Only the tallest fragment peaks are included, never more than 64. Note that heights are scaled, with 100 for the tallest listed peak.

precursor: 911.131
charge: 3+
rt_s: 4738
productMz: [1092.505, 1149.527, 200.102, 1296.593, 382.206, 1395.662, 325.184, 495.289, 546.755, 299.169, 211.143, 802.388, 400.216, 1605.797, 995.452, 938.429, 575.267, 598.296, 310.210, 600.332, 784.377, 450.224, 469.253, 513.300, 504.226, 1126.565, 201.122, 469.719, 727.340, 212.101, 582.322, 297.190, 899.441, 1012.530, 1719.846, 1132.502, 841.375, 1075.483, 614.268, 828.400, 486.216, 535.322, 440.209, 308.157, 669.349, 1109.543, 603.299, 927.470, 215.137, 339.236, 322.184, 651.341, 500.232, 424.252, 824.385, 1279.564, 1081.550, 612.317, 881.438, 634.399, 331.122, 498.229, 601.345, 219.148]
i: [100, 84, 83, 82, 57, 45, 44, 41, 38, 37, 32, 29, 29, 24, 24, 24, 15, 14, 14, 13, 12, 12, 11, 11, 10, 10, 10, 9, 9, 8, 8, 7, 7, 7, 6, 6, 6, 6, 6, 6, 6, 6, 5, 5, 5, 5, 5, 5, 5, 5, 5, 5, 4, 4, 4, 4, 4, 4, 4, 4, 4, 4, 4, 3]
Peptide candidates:
1. (+57.02)-AAVTLSSDPINPIVFGPGPNEEFFR 75%
Fragment matches:
- 200.102: b2+
- 201.122: internal VT
- 211.143: internal PI
- 212.101: internal NP
- 215.137: internal TL
- 299.169: b3+
- 310.210: internal PIV
- 322.184: y2+
- 325.184: internal PIN
- 382.206: b4-H2O+
- 400.216: b4+
- 424.252: internal NPIV
- 440.209: internal DPIN
- 469.253: y3+
- 469.719: y7++
- 495.289: b5-H2O+
- 498.229: y8++
- 513.300: b5+
- 535.322: internal PINPI
- 546.755: y9++
- 575.267: y10++
- 582.322: b6-H2O+
- 598.296: y4+
- 600.332: b6+
- 669.349: b7-H2O+
- 727.340: y5+
- 784.377: b8-H2O+
- 802.388: b8+
- 841.375: y6+
- 881.438: b9-H2O+
- 899.441: b9+
- 938.429: y7+
- 995.452: y8+
- 1012.530: b10+
- 1075.483: y9-NH3+
- 1092.505: y9+
- 1109.543: b11-NH3+
- 1126.565: b11+
- 1132.502: y10-NH3+
- 1149.527: y10+
- 1279.564: y11-NH3+
- 1296.593: y11+
- 1395.662: y12+
- 1605.797: y14+
- 1719.846: y15+

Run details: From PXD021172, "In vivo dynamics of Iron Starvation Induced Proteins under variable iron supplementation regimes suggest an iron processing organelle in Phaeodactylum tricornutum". Species sampled: Phaeodactylum tricornutum. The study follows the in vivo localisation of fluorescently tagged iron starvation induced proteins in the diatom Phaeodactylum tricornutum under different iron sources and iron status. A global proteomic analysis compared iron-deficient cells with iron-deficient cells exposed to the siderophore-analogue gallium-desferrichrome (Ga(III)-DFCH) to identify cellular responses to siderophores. Cleavage enzyme: trypsin. Instrument for these spectra: Q Exactive Plus.